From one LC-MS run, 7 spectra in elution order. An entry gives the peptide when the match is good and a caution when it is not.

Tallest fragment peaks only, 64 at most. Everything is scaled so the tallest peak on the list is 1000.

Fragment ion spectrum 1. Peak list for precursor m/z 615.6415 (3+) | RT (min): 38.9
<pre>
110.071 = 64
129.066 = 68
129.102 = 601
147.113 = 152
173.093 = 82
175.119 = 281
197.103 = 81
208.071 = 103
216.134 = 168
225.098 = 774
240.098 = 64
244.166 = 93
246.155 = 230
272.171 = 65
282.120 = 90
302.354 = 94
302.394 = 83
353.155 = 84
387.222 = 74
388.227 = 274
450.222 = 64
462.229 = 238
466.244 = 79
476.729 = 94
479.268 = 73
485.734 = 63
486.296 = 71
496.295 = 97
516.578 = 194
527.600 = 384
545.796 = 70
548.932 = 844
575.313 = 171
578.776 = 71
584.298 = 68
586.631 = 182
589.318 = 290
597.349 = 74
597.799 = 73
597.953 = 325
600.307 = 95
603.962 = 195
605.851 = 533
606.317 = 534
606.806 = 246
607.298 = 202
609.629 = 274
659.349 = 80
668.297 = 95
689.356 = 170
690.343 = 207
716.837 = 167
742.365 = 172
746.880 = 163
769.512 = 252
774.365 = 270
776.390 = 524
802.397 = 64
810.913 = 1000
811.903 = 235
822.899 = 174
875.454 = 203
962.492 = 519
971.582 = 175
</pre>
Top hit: SHGALSDSKSVSNLSEAR (very high, 99%)
PTMs: none | Formula: C74H125N25O30 | Cleavages seen: 15 of 17 | Protein: Cyclin-dependent kinase-like 5 (CDKL5, O76039)
Labelled peaks: 175.12 is y1; 246.16 is y2; 462.23 is y4; 575.31 is y5; 689.36 is y6; 776.39 is y7; 875.45 is y8; 962.49 is y9; 545.80 is y10^2+; 589.32 is y11^2+; 690.34 is y13^2+; 746.88 is y14^2+; 810.91 is y16^2+; 586.63 is y17^3+; 225.10 is b2; 282.12 is b3; 353.16 is b4; 466.24 is b5; 668.30 is b7; 485.73 is b10^2+; 578.78 is b12^2+; 802.40 is y16-NH3^2+; 476.73 is b10-H2O^2+; 197.10 is a2; 609.63 is prec-H2O^3+; 129.07 is internal-GA; 216.13 is internal-SK; 110.07 is Imm-H

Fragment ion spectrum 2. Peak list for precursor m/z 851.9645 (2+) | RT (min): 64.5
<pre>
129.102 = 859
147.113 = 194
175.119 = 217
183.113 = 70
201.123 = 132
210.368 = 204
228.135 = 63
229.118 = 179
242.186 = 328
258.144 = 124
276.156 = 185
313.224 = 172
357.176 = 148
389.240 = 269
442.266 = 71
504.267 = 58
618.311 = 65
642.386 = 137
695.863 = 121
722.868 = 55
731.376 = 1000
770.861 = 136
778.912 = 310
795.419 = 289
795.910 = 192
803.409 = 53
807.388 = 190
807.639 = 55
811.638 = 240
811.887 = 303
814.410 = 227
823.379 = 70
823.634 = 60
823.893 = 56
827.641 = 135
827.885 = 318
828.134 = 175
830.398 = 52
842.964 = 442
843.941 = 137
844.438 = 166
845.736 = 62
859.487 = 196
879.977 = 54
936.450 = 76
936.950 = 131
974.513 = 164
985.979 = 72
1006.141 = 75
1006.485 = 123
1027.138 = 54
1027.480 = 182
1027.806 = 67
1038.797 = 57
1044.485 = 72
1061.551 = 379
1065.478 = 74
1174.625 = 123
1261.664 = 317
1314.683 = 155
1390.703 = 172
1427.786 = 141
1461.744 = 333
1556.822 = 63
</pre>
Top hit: LKAESLSDKLNDLEK (very high, 99%)
PTMs: none | Formula: C73H127N19O27 | Cleavages seen: 13 of 14 | Protein: Citron Rho-interacting kinase (CIT, O14578)
Labelled peaks: 147.11 is y1; 276.16 is y2; 389.24 is y3; 504.27 is y4; 618.31 is y5; 859.49 is y7; 974.51 is y8; 1061.55 is y9; 1174.63 is y10; 1261.66 is y11; 1390.70 is y12; 695.86 is y12^2+; 1461.74 is y13; 731.38 is y13^2+; 795.42 is y14^2+; 242.19 is b2; 313.22 is b3; 442.27 is b4; 642.39 is b6; 844.44 is b8; 1314.68 is b12; 1427.79 is b13; 1556.82 is b14; 778.91 is b14^2+; 129.10 is y1-H2O; 258.14 is y2-H2O; 722.87 is y13-NH3^2+; 842.96 is prec-H2O^2+; 183.11 is internal-SL-H2O; 201.12 is internal-SL; 228.14 is internal-LN; 229.12 is internal-DL

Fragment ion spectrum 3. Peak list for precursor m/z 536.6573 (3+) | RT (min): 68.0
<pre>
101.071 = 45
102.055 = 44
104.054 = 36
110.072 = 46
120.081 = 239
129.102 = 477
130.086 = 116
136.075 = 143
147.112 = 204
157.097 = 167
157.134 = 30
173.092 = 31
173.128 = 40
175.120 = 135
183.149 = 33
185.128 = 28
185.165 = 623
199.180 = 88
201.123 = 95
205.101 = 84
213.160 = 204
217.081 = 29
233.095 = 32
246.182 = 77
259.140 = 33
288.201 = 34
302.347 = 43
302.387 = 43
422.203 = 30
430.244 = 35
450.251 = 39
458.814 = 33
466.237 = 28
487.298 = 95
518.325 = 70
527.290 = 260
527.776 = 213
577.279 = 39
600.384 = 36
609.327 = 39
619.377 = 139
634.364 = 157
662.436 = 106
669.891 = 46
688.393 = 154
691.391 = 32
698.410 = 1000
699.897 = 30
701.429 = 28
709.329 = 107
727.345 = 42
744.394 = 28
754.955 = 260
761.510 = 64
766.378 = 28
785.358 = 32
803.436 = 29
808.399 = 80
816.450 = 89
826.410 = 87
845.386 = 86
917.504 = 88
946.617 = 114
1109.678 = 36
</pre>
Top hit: VLGTGAYGKVFLVRK (very high, 98%)
PTMs: none | Formula: C76H126N20O18 | Cleavages seen: 9 of 14
Labelled peaks: 147.11 is y1; 662.44 is y5; 761.51 is y6; 946.62 is y8; 1109.68 is y9; 619.38 is y11^2+; 669.89 is y12^2+; 698.41 is y13^2+; 754.96 is y14^2+; 213.16 is b2; 129.10 is y1-H2O; 130.09 is y1-NH3; 185.17 is a2; 120.08 is Imm-F; 136.08 is Imm-Y

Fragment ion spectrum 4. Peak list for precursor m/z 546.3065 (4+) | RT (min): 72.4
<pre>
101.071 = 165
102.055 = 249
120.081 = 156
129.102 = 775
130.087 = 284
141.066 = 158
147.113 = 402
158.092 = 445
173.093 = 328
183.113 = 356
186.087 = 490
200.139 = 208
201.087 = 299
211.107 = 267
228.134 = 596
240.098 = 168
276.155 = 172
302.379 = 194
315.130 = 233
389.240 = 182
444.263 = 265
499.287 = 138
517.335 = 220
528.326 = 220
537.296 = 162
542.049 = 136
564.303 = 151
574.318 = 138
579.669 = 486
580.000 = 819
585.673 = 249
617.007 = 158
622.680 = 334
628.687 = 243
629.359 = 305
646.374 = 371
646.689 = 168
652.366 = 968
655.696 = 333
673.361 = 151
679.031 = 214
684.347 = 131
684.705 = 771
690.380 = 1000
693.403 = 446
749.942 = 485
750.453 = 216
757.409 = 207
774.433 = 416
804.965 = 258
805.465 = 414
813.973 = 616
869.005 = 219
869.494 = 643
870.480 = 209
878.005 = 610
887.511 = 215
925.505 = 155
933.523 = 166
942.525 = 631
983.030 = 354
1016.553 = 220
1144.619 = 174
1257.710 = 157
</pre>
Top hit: INAEQQLKIQELQEKLEK (very high, 99%)
PTMs: none | Formula: C95H164N26O32 | Cleavages seen: 17 of 17 | Protein: Citron Rho-interacting kinase (CIT, O14578)
Labelled peaks: 147.11 is y1; 276.16 is y2; 389.24 is y3; 517.34 is y4; 646.37 is y5; 774.43 is y6; 887.51 is y7; 444.26 is y7^2+; 1016.55 is y8; 1144.62 is y9; 1257.71 is y10; 629.36 is y10^2+; 693.40 is y11^2+; 749.94 is y12^2+; 813.97 is y13^2+; 878.01 is y14^2+; 585.67 is y14^3+; 942.53 is y15^2+; 628.69 is y15^3+; 652.37 is y16^3+; 690.38 is y17^3+; 228.13 is b2; 925.51 is b8; 129.10 is y1-H2O; 130.09 is y1-NH3; 757.41 is y6-NH3; 564.30 is y9-NH3^2+; 804.97 is y13-H2O^2+; 805.47 is y13-NH3^2+; 869.01 is y14-H2O^2+; 933.52 is y15-H2O^2+; 211.11 is b2-NH3; 200.14 is a2; 542.05 is prec-NH3^4+; 158.09 is internal-NA-CO; 173.09 is internal-AE-CO; 186.09 is internal-NA; 201.09 is internal-AE; 315.13 is internal-NAE; 499.29 is internal-KIQE; 101.07 is Imm-Q; 102.06 is Imm-E

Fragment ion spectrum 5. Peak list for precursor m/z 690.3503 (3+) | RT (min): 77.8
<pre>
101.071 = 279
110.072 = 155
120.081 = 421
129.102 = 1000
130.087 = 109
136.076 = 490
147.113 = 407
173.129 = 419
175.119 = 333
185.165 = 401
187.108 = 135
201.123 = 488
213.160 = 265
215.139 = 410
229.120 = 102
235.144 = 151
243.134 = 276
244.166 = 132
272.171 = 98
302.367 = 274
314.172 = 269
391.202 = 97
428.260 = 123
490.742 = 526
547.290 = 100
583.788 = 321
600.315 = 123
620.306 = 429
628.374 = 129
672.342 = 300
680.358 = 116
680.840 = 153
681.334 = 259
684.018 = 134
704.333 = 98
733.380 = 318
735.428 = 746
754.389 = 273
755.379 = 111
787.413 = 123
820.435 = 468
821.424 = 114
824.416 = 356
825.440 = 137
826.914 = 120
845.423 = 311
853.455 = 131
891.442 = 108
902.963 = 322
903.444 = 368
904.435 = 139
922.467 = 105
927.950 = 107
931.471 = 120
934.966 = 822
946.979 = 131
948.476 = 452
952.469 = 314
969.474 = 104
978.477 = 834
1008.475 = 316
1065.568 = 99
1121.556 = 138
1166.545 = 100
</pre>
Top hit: ISSESARNYIQSLTQM[Oxidation]PK (very high, 99%)
PTMs: oxidation on M16 | Formula: C87H145N25O31S | Cleavages seen: 12 of 17 | Protein: Mitogen-activated protein kinase 14 (MAPK14, Q16539)
Labelled peaks: 147.11 is y1; 244.17 is y2; 391.20 is y3; 620.31 is y5; 820.44 is y7; 948.48 is y8; 826.91 is y14^2+; 891.44 is y15^2+; 934.97 is y16^2+; 978.48 is y17^2+; 201.12 is b2; 845.42 is b8; 1008.48 is b9; 1121.56 is b10; 129.10 is y1-H2O; 130.09 is y1-NH3; 902.96 is y16-CH4SO^2+; 969.47 is y17-H2O^2+; 904.44 is b16-H2O^2+; 173.13 is a2; 101.07 is Imm-Q; 136.08 is Imm-Y

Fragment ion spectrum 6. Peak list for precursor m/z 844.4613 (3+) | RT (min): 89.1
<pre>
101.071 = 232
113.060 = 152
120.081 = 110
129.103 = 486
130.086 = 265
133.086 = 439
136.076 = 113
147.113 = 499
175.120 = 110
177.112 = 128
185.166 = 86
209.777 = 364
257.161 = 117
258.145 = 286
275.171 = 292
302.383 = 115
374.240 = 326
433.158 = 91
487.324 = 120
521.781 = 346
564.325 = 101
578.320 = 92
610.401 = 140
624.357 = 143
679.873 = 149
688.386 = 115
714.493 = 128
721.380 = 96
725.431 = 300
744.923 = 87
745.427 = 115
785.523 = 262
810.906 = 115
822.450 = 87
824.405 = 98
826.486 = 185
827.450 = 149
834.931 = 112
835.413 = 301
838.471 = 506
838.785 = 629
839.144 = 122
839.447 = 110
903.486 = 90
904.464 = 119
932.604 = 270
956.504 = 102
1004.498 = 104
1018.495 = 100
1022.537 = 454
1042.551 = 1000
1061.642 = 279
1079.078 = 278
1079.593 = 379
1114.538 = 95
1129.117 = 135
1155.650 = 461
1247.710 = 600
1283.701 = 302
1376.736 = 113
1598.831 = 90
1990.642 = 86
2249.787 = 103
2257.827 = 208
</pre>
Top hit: VRQLLDTTDIQGEEFAKVIVQK as its M+1 isotope (high, 90%)
PTMs: none | Formula: C112H188N30O36 | Cleavages seen: 14 of 21 | Protein: Receptor-interacting serine/threonine-protein kinase 2 (RIPK2, O43353)
Labelled peaks: 147.11 is y1; 275.17 is y2; 374.24 is y3; 487.32 is y4; 714.49 is y6; 785.52 is y7; 932.60 is y8; 1061.64 is y9; 1247.71 is y11; 624.36 is y11^2+; 688.39 is y12^2+; 744.92 is y13^2+; 903.49 is y16^2+; 610.40 is b5; 725.43 is b6; 826.49 is b7; 1042.55 is b9; 521.78 is b9^2+; 1155.65 is b10; 578.32 is b10^2+; 1283.70 is b11; 1598.83 is b14; 1022.54 is b18^2+; 1079.08 is b19^2+; 129.10 is y1-H2O; 130.09 is y1-NH3; 257.16 is y2-H2O; 258.15 is y2-NH3; 679.87 is y12-NH3^2+; 1129.12 is y20-H2O^2+; 120.08 is b2-NH3^2+; 838.47 is prec-NH3^3+; 433.16 is internal-DTTD; 101.07 is Imm-Q; 745.43 is y13^2+ isotope

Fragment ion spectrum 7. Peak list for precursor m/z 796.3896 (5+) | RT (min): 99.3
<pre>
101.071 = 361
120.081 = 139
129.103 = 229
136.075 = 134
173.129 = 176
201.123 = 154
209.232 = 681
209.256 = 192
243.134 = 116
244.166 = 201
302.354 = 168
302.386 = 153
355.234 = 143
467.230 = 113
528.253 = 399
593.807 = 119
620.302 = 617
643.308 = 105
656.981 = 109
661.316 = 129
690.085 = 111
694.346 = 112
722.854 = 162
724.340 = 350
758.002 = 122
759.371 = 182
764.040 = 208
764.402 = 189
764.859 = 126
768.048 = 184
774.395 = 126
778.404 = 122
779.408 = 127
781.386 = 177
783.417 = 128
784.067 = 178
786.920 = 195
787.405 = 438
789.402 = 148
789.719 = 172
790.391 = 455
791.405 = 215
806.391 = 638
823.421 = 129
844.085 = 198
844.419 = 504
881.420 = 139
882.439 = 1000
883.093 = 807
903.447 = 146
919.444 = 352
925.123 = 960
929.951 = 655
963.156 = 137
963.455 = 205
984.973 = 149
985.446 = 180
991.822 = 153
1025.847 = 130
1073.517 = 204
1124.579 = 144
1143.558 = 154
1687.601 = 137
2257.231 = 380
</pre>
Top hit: LSSSQGTIETSLQDIDSRLSPGGSLADAWAHQEGTHPK as its M+1 isotope (moderate, 80%); else LSSSQGTIETSLQ[Deamidated]DIDSRLSPGGSLADAWAHQEGTHPK (very low, 10%)
Protein: Serine/threonine-protein kinase TBK1 (TBK1, Q9UHD2)
Labelled peaks, taking the likeliest candidate: 244.17 is y2; 467.23 is y8^2+; 724.34 is y13^2+; 881.42 is y17^2+; 929.95 is y18^2+; 620.30 is y18^3+; 768.05 is y22^3+; 806.39 is y23^3+; 844.09 is y24^3+; 882.44 is y25^3+; 925.12 is y26^3+; 991.82 is y28^3+; 201.12 is b2; 661.32 is b7; 774.40 is b8; 903.45 is b9; 129.10 is y1-H2O; 643.31 is b7-H2O; 1073.52 is b11-H2O; 173.13 is a2; 101.07 is Imm-Q; 844.42 is y24^3+ isotope

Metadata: The sample material stems from Homo sapiens. Conditions of this sample: material: cultured breast cancer cells. The peptides result from digestion with trypsin. Fragmentation was carried out by HCD.